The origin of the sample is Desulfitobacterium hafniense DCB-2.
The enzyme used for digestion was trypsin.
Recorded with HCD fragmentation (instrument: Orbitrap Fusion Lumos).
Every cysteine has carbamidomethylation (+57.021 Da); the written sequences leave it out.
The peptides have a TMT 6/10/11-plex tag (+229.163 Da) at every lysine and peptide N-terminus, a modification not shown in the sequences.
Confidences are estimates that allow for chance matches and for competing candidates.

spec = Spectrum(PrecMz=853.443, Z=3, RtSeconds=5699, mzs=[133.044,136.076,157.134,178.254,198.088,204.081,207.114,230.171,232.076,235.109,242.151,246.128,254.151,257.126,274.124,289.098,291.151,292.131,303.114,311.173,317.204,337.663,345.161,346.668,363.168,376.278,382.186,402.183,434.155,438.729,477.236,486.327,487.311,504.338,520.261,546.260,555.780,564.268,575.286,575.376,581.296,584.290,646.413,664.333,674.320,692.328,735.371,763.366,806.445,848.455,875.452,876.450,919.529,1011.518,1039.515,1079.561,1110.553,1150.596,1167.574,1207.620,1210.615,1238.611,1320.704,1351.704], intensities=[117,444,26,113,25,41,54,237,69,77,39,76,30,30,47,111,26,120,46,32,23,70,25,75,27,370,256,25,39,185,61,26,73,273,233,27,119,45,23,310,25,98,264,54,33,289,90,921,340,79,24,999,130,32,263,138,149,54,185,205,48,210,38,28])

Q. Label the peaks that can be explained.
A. 376.278 [y1 +K], 504.338 [y2 +Q], 575.376 [y3 +A], 646.413 [y4 +A], 806.445 [y5 +C], 919.529 [y6 +L], 1079.561 [y7 +C], 1150.596 [y8 +A], 1207.620 [y9 +G], 1320.704 [y10 +I], 317.204 [b1 +S], 477.236 [b2 +C], 564.268 [b3 +S], 692.328 [b4 +Q], 763.366 [b5 +A], 876.450 [b6 +L], 1039.515 [b7 +Y], 1110.553 [b8 +A], 1167.574 [b9 +G], 1238.611 [b10 +A], 1351.704 [b11 +I], 486.327 [y2-H2O], 487.311 [y2-NH3], 546.260 [b3-H2O], 674.320 [b4-H2O], 664.333 [a4], 735.371 [a5], 848.455 [a6], 1011.518 [a7], 1210.615 [a10], 204.081 [internal AC-CO], 207.114 [internal YA-CO], 232.076 [internal AC], 235.109 [internal YA], 242.151 [internal GAI], 246.128 [internal CL-CO], 274.124 [internal CL], 289.098 [internal GAC], 292.131 [internal YAG], 303.114 [internal CAA], 345.161 [internal ACL], 363.168 [internal YAGA], 402.183 [internal IGAC], 434.155 [internal CLC], 133.044 [immonium C(cam)], 136.076 [immonium Y], 230.171 [cleaved tag]

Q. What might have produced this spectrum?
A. SCSQALYAGAIGACLCAAQK [99%]

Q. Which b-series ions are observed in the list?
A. b1, b2, b3, b4, b5, b6, b7, b8, b9, b10 and b11.

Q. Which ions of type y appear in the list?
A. y1, y2, y3, y4, y5, y6, y7, y8, y9 and y10.

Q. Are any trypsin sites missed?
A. No missed sites.